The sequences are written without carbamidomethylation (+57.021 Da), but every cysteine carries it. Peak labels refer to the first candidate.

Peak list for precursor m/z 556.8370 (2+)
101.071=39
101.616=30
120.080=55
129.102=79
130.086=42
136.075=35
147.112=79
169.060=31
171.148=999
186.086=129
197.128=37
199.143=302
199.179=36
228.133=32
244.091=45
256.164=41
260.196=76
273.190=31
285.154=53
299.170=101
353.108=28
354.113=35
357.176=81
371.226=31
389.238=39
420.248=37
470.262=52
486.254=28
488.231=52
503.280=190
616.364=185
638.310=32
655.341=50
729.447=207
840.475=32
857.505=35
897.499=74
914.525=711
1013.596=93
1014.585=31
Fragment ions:
| m/z | ion |
|---|---|
| 147.11 | y1 +K |
| 260.20 | y2 +L |
| 389.24 | y3 +E |
| 503.28 | y4 +N |
| 616.36 | y5 +I |
| 729.45 | y6 +L |
| 857.51 | y7 +Q |
| 914.53 | y8 +G |
| 1013.60 | y9 +V |
| 199.14 | b2 +VV |
| 256.16 | b3 +G |
| 129.10 | y1-H2O |
| 130.09 | y1-NH3 |
| 371.23 | y3-H2O |
| 486.25 | y4-NH3 |
| 840.48 | y7-NH3 |
| 420.25 | y7-H2O++ |
| 897.50 | y8-NH3 |
| 171.15 | a2 |
| 186.09 | int. GQ |
| 228.13 | int. IN |
| 244.09 | int. NE |
| 285.15 | int. VGQ |
| 299.17 | int. GQL |
| 357.18 | int. INE |
| 470.26 | int. LINE |
| 101.07 | imm. Q |
Proposed sequence: VVGQLINELK
Conf.: 0.99
Modified residues: none; Molecular formula: C50H89N13O15; Calculated mass: 1111.6601 Da; Precursor error: -0.6 ppm; Explained intensity: 89%; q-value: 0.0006; Protein's organism: Dictyostelium discoideum

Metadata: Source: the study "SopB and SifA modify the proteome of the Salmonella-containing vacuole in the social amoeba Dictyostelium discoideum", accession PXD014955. The study's record names Dictyostelium discoideum and Salmonella enterica subsp. enterica serovar Typhimurium str. 14028S. The sample: fraction: gel slice 4. For digestion, trypsin was used. Spectra were acquired by HCD fragmentation; the instrument was Q Exactive.